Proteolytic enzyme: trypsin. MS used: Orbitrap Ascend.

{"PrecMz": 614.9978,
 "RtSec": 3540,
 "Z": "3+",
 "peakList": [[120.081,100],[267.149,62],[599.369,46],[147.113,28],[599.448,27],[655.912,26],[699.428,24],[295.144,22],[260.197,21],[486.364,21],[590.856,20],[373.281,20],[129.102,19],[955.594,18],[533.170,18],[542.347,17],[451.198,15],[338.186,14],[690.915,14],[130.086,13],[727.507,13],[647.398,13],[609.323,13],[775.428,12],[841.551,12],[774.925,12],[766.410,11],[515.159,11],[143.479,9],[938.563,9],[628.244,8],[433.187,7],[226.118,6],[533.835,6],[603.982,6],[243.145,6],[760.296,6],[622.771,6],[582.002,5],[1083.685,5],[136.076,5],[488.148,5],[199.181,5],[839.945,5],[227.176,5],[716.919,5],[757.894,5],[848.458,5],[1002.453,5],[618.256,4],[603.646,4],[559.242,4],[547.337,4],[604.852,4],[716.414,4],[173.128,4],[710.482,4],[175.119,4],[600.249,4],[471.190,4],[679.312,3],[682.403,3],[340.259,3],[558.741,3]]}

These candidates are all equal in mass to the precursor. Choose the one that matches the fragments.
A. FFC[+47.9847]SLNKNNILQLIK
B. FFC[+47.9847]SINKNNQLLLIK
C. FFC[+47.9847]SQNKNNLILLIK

The answer is B. Matching b and y ions: 18 for A, 21 for B and 13 for C.

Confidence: 90%
Interpreted peaks: 120.081 -> imm F, 129.102 -> y1-H2O, 130.086 -> y1-NH3, 147.113 -> y1, 199.181 -> internal-LL-CO, 227.176 -> internal-LL, 243.145 -> internal-NK, 260.197 -> y2, 267.149 -> a2, 295.144 -> b2, 340.259 -> internal-LLL, 373.281 -> y3, 486.364 -> y4, 515.159 -> b4-H2O, 533.170 -> b4, 533.835 -> y9-NH3^2, 542.347 -> y9^2, 558.741 -> b9^2, 559.242 -> b9^2+i, 590.856 -> y10-NH3^2, 599.369 -> y10^2, 599.448 -> y5, 609.323 -> precursor-NH3^3, 622.771 -> b10^2, 628.244 -> b5-H2O, 647.398 -> y11-NH3^2, 655.912 -> y11^2, 679.312 -> b11^2, 690.915 -> y12-NH3^2, 699.428 -> y12^2, 710.482 -> y6-NH3, 727.507 -> y6, 760.296 -> b6, 766.410 -> y13-NH3^2, 774.925 -> y13^2, 775.428 -> y13^2+i, 841.551 -> y7, 848.458 -> y14^2, 938.563 -> y8-NH3, 955.594 -> y8, 1083.685 -> y9